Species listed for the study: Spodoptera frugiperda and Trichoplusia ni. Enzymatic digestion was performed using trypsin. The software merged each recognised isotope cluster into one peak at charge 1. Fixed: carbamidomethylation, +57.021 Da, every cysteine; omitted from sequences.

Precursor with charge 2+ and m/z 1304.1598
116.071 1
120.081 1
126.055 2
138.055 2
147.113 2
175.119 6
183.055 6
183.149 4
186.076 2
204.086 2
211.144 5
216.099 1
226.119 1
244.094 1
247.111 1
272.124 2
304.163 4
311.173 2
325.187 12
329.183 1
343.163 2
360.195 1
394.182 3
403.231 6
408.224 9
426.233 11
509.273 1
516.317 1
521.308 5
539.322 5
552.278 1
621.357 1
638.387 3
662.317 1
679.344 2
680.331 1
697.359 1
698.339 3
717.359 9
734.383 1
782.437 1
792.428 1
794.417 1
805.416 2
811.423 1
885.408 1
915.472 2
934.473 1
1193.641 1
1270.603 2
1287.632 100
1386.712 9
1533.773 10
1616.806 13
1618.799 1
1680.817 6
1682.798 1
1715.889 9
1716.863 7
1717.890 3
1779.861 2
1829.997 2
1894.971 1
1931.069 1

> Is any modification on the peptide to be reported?
Yes. Modification entry: oxidation on M10 and dioxidation on W18.

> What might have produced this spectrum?
1. STTPLNTIVM(ox)FVPQQEAW(diox)IVER 90%

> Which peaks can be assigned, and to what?
120.08 imm(F) | 175.12 y1 | 183.15 internal-PL-CO | 211.14 internal-PL | 216.10 internal-NT | 226.12 internal-PQ | 247.11 internal-VM(ox) | 272.12 b3-H2O | 304.16 y2 | 311.17 internal-LNT-H2O | 325.19 internal-PLN | 329.18 internal-LNT | 360.20 internal-IVM(ox) | 394.18 internal-VM(ox)F | 403.23 y3 | 426.23 internal-TPLN | 516.32 y4 | 539.32 internal-PLNTI | 638.39 internal-PLNTIV | 697.36 b7-H2O | 698.34 b7-NH3 | 717.36 y5-NH3 | 734.38 y5 | 805.42 y6 | 811.42 b8-NH3 | 934.47 y7 | 1270.60 y10-NH3 | 1287.63 y10 | 1386.71 y11 | 1533.77 y12 | 1616.81 y13-CH4SO | 1680.82 y13 | 1715.89 y14-CH4SO | 1779.86 y14

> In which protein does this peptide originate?
SFRICE_002195 (SFRICE_002195, A0A2H1VPH5, Spodoptera frugiperda), residues 44 to 65 (other genes whose proteins hold it: 1).

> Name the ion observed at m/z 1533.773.
Identity of m/z 1533.773: y12 - the last 12 residues (FVPQQEAWIVER), charge 1+.

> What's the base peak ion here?
What appears at m/z 1287.632 is y10, namely the last 10 residues (PQQEAWIVER), charge 1+.